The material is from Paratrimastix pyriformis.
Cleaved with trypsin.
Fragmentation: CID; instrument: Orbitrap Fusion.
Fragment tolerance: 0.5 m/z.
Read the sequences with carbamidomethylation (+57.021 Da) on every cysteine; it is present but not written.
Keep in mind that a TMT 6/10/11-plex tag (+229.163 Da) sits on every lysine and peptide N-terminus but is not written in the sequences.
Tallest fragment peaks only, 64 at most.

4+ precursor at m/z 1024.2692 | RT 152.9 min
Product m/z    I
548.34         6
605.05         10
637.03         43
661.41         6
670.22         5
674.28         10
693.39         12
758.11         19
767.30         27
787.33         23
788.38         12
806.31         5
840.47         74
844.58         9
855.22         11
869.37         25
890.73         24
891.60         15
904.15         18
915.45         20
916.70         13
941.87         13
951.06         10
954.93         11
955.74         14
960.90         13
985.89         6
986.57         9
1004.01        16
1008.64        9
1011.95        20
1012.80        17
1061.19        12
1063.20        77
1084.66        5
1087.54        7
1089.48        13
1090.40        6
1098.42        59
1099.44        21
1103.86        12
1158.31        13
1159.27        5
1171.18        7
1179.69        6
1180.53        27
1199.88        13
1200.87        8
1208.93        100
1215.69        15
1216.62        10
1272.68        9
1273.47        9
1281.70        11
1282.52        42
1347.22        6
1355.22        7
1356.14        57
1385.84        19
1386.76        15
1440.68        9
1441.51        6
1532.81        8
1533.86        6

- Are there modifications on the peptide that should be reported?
  Yes, the following: oxidation on M13.

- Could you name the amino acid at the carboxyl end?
  Lysine [K].

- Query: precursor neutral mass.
  The expression (m/z − 1.00728) × 4 evaluates to 4093.048 Da.

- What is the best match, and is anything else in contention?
  - AEEDIGAGDQGIM(+15.99)FGYATNETPELMPLSHLLATK 99%

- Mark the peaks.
  1208.93 = y9 or b21 2+ | 840.47 = y13 2+ or b14 2+ | 1098.42 = y18 2+ | 637.03 = b11 2+ | 890.73 = y14 2+ | 915.45 = b7 | 1385.84 = b12 | 904.15 = y22 3+ | 1386.76 = b12 M+1 | 1215.69 = b10 | 941.87 = y23 3+ | 1158.31 = b20 2+ | 960.90 = y24 3+ | 1281.70 = y21 2+ | 855.22 = y21 3+ | 605.05 = y9 2+ | 674.28 = b4 | 1216.62 = b10 M+1 | 1272.68 = b11 | 844.58 = b6 | 1440.68 = y24 2+ | 1532.81 = b13 | 1087.54 = b9 | 1355.22 = y22 2+ | 548.34 = y3 | 661.41 = y4 | 1533.86 = b13 M+1

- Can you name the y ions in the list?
  y3, y4, y9, y14, y18, y21, y22, y23 and y24.